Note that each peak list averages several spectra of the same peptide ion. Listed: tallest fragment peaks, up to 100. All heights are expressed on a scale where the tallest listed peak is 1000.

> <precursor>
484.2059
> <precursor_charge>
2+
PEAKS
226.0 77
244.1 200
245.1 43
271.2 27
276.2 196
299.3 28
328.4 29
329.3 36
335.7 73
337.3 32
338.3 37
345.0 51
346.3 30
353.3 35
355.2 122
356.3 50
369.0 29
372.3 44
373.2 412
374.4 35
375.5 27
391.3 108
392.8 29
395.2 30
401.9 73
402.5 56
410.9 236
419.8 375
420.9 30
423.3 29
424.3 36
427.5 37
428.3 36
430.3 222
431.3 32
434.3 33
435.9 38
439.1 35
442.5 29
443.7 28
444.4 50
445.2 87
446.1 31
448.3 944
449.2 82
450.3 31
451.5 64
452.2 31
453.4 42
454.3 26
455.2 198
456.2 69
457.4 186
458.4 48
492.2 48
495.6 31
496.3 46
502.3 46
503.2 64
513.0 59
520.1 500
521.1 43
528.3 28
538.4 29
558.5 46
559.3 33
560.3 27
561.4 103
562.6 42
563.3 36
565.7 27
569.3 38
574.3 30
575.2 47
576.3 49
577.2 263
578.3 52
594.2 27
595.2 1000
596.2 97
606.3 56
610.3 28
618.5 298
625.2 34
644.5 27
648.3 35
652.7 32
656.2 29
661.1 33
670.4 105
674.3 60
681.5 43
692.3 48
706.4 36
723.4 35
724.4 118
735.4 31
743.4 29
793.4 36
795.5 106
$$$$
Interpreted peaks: 244.1: y2 +PK, 373.2: y3 +E, 520.1: y4 +M[Oxidation], 391.3: b3 +QMM, 448.3: b4 +G, 595.2: b5 +M[Oxidation], 724.4: b6 +E, 430.3: b4-H2O, 577.2: y5 or b5-H2O, 374.4: y3 iso1, 431.3: b4-H2O iso1, 449.2: b4 iso1, 521.1: y4 iso1, 596.2: b5 iso1
Candidate: QMMGM[Oxidation]EPK
Estimated confidence: about even
Close rivals: QM[Oxidation]MGMEPK - about even
Localization is not certain.
From protein: Sensor histidine kinase DpiB (dpiB, P77510)
Position in protein: 208-215
Protein's organism: Escherichia coli

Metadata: The sample derives from Escherichia coli. How were the ions fragmented? By CID. Low-resolution MS/MS; allow 0.5 m/z on fragment masses.